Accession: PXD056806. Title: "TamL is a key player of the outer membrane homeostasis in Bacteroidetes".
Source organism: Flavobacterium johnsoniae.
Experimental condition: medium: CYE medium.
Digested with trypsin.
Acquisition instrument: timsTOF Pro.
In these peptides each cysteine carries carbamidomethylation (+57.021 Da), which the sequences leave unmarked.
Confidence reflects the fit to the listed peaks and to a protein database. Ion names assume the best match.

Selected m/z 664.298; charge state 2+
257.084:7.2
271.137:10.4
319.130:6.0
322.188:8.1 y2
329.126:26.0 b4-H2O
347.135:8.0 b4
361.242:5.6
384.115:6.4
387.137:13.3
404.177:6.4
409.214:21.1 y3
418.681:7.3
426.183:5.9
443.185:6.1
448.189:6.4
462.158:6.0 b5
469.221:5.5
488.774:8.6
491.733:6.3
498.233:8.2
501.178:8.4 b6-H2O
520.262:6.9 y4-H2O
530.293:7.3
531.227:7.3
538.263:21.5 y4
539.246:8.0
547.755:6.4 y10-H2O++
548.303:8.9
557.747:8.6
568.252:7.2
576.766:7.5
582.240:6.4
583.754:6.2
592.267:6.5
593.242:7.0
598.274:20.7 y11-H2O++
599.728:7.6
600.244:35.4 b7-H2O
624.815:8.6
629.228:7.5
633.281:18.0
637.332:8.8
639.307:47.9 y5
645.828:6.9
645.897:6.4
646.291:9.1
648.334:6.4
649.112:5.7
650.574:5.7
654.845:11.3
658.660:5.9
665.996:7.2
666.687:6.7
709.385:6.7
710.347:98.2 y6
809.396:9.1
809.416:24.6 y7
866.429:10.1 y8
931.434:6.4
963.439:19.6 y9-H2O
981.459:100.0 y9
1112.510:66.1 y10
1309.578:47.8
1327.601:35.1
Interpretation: GGTMN(+0.98)GVATESFR
Match probability: 0.99
Elemental formula: C54H86N16O21S; Calculated monoisotopic mass: 1326.5874 Da; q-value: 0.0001; Protein match: RagB/SusD domain protein (Fjoh_1406, A5FK32); Precursor neutral mass: 1326.581 Da